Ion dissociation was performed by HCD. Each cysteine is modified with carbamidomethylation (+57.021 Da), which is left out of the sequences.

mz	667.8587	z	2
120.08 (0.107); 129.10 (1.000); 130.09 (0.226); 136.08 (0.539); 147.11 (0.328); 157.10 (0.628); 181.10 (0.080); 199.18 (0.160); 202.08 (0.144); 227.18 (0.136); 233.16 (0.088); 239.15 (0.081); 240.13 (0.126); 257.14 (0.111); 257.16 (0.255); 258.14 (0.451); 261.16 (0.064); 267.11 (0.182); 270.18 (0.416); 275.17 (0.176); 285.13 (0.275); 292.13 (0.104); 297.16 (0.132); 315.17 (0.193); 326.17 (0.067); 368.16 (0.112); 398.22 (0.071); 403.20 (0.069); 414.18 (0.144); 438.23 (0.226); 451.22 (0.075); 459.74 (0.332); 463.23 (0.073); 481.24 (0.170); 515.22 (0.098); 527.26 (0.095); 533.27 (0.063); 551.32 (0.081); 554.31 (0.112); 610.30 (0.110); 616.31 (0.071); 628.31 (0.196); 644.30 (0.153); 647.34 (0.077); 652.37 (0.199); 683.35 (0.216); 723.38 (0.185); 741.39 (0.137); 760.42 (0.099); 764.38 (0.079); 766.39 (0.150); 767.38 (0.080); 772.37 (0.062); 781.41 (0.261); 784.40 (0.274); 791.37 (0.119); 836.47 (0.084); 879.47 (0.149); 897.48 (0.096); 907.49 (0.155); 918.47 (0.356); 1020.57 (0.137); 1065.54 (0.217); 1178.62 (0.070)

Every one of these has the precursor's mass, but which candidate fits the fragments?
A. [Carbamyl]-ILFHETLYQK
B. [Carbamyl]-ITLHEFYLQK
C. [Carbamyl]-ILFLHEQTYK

[Carbamyl]-ILFHETLYQK, candidate A.

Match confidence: confident, 99%
Peaks accounted for: y(1)+ (147.11), y(2)+ (275.17), y(3)+ (438.23), y(4)+ (551.32), y(5)+ (652.37), y(6)+ (781.41), y(7)+ (918.47), y(7)++ (459.74), y(8)+ (1065.54), y(8)++ (533.27), y(9)+ (1178.62), b(1)+ (157.10), b(2)+ (270.18), b(4)+ (554.31), b(5)+ (683.35), b(6)+ (784.40), b(7)+ (897.48), y(1)-NH3+ (130.09), y(2)-H2O+ (257.16), y(2)-NH3+ (258.14), y(6)-NH3+ (764.38), y(7)-NH3++ (451.22), b(6)-H2O+ (766.39), b(7)-H2O+ (879.47), a(1)+ (129.10), LF-CO internal (233.16), FH-CO internal (257.14), LF internal (261.16), HE internal (267.11), FH internal (285.13), YQ internal (292.13), HET internal (368.16), LFH internal (398.22), FHE internal (414.18), HETL internal (481.24), FHET internal (515.22), LFHE internal (527.26), imm. F (120.08), imm. Y (136.08)